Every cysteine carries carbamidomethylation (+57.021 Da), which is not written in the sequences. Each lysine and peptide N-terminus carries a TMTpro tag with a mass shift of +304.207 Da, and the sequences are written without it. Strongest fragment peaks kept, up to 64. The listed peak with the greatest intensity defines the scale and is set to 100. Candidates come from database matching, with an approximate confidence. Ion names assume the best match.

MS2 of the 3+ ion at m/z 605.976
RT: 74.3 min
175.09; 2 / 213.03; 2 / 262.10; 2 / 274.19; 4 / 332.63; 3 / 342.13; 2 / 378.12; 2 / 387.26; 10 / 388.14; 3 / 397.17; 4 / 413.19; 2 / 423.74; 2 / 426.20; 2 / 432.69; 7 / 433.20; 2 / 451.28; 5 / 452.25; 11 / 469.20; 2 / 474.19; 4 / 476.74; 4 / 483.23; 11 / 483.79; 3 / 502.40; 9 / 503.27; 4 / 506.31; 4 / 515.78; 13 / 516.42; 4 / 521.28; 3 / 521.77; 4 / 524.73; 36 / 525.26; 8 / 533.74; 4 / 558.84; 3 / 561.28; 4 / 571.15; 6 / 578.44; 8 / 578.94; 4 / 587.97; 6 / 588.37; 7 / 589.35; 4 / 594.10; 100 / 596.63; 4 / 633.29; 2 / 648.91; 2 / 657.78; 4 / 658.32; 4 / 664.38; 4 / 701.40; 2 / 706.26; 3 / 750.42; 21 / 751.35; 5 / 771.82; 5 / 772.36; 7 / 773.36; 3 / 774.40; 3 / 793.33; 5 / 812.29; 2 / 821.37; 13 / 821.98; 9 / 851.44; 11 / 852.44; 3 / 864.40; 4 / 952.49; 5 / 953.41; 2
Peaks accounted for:
mz,ion
175.09,y_1
274.19,y_2
387.26,y_3
502.40,y_4
750.42,y_6
851.44,y_7
952.49,y_8
476.74,y_8++
452.25,b_1
664.38,b_3
793.33,b_4
864.40,b_5
483.23,b_6++
533.74,b_7++
657.78,b_9++
771.82,b_11++
821.37,b_12++
524.73,b_7-H2O++
521.28,a_2
388.14,y_3 13C
751.35,y_6 13C
852.44,y_7 13C
953.41,y_8 13C
Proposed peptides:
  M[Oxidation]PDEATTFTDLVR: 99%
Mods: oxidation on M1; Explained intensity: 40%; Backbone bonds with an ion: 10 of 12; Observed mass: 1814.906 Da; Residues whose order the peaks leave open: P2-D3, F8-T9

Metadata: The sample was obtained from Streptomyces formicae. Experimental condition: material: whole-cell biomass; medium: SFM agar; time: 5 days growth. Proteolysis: trypsin. Acquisition details: instrument Orbitrap Eclipse, fragmentation CID. Fragments were measured at unit resolution, so match them within 0.5 m/z.